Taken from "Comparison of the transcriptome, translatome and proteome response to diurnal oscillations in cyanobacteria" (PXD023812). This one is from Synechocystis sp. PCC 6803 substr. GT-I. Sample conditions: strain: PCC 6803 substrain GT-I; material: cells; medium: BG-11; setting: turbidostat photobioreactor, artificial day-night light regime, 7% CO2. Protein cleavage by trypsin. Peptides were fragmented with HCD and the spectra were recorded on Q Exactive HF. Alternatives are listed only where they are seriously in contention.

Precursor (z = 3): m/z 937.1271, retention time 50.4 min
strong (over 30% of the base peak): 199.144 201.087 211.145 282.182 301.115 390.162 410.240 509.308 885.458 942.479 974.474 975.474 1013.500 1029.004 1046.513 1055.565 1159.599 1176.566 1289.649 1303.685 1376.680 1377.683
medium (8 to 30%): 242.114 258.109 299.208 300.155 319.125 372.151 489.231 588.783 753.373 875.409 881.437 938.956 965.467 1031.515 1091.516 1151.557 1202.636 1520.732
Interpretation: [+26.0157]-IAAQVEDPDNPAC[+57.0215]VTFIGPGGAGHYVK
Reliability: 40%
Alternative assignments: none
Neutral mass: 2808.359 Da
Explained peaks:
mz,ion
211.145,b2
282.182,b3
410.240,b4
509.308,b5
753.373,b7
885.458,y9
942.479,y10
965.467,b9
1029.004,y20^2
1055.565,y11
1176.566,b11
1202.636,y12
1303.685,y13